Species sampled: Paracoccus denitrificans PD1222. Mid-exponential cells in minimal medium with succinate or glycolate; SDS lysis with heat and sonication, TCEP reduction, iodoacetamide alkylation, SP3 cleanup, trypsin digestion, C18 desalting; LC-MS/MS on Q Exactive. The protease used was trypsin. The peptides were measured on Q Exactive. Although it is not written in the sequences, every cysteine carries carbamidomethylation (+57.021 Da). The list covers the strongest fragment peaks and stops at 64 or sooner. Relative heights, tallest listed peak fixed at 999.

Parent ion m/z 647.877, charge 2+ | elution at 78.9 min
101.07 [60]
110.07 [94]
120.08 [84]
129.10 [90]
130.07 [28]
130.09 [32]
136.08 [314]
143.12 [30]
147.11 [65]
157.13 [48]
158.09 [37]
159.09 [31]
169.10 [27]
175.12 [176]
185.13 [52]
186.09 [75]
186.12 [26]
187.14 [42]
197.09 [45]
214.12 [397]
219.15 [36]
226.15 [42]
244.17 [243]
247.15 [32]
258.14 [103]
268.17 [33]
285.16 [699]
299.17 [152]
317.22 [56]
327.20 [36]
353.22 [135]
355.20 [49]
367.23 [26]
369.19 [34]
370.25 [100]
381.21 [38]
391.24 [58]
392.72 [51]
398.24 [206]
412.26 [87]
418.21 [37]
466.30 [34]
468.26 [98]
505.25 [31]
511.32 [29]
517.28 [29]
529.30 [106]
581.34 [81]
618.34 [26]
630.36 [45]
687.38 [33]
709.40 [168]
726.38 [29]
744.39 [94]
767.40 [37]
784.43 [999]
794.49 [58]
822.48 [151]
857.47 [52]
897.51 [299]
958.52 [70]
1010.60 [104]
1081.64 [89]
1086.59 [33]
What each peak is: 175.12 = y1 | 418.21 = y4 | 517.28 = y5 | 630.36 = y6 | 687.38 = y7 | 784.43 = y8 | 392.72 = y8 2+ | 897.51 = y9 | 1010.60 = y10 | 1081.64 = y11 | 214.12 = b2 | 285.16 = b3 | 398.24 = b4 | 511.32 = b5 | 158.09 = y1-NH3 | 767.40 = y8-NH3 | 197.09 = b2-NH3 | 381.21 = b4-NH3 | 186.12 = a2 | 370.25 = a4 | 157.13 = AI-CO internal | 185.13 = AI internal | 186.09 = NA internal | 268.17 = LPG internal | 299.17 = NAI internal | 367.23 = PGLV internal | 412.26 = NAIL internal
Candidate: VNAILPGLVAGDR (confidence 0.99)
Chemical formula: C57H99N17O17; Calculated monoisotopic mass: 1293.7405 Da; Cleavages seen: 9 of 12; Protein: Short-chain dehydrogenase/reductase SDR (Pden_3572, A1B7Z6); Species: Paracoccus denitrificans; Observed mass: 1293.739 Da